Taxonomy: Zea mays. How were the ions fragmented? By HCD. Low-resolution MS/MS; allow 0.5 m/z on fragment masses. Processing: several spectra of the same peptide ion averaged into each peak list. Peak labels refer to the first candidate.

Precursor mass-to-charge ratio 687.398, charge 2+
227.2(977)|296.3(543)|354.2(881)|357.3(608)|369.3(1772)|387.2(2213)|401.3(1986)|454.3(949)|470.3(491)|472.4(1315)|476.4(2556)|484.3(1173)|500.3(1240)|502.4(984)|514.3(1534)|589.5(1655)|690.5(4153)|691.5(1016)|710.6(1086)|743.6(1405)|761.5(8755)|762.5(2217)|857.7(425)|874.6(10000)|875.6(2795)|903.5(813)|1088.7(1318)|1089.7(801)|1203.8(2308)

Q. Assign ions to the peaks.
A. 476.4 is y4; 589.5 is y5 +I; 690.5 is y6 +T; 761.5 is y7 +A; 874.6 is y8 +L; 1088.7 is y10 +TL; 1203.8 is y11 +D; 387.2 is b4; 500.3 is b5 +L; 743.6 is y7-H2O; 857.7 is y8-NH3; 369.3 is b4-H2O; 472.4 is a5; 691.5 is y6 isotope; 762.5 is y7 isotope; 875.6 is y8 isotope; 1089.7 is y10 isotope

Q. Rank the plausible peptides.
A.
- VADTLLATIDTLK	very strong, 99%

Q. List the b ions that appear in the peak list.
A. b4 and b5.